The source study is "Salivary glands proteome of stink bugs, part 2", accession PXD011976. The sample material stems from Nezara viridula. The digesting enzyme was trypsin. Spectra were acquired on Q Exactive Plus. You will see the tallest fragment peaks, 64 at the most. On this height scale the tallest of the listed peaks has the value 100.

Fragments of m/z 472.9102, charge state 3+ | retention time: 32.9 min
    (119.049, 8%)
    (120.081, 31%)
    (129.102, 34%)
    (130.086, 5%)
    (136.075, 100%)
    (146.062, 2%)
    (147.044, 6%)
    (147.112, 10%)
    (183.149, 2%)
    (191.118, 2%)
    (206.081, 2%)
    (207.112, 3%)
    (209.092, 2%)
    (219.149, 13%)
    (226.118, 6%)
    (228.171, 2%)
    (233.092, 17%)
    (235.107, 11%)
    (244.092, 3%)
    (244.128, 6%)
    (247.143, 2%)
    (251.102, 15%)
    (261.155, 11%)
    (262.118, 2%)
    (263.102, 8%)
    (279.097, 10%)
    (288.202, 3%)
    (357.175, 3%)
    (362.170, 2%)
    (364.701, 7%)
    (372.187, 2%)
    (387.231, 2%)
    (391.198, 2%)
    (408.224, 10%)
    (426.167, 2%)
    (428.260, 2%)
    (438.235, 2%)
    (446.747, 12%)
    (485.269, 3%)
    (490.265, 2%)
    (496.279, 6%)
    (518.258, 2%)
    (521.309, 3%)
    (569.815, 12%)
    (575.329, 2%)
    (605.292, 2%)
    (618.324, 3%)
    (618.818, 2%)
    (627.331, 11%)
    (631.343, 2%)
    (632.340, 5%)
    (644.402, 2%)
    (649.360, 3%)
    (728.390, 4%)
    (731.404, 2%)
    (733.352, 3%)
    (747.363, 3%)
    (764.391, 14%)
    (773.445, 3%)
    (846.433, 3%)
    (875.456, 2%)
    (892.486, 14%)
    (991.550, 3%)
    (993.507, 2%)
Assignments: 136.075 Y immonium; 129.102 y1-H2O; 120.081 F immonium; 251.102 a2; 764.391 y6; 892.486 y7; 219.149 internal FV-CO; 446.747 y7 2+; 569.815 y9 2+; 261.155 y2; 235.107 internal DF-CO; 627.331 y10 2+; 279.097 b2; 147.112 y1; 408.224 y3; 263.102 internal DF; 244.128 y2-NH3; 496.279 y8 2+; 130.086 y1-NH3; 632.340 y5-NH3; 521.309 y4; 485.269 internal KDQI; 357.175 internal DQI; 649.360 y5; 991.550 y8; 244.092 internal DQ; 618.324 y10-H2O 2+; 747.363 y6-NH3; 247.143 internal FV; 875.456 y7-NH3; 438.235 y7-NH3 2+; 618.818 y10-NH3 2+; 372.187 internal KDQ; 228.171 internal VK; 391.198 y3-NH3; 262.118 internal FN; 426.167 b3; 490.265 internal DFVK; 362.170 internal DFV
Best match: YDFVKDQIFNK
Confidence: 99%
Modified residues: none
Elemental formula: C67H97N15O19
Precursor mass error: +0.2 ppm
Share of listed intensity explained: 81%
Bonds covered: 10 of 10
Protein's organism: Nezara viridula
Observed mass: 1415.709 Da
Residues whose order the peaks leave open: none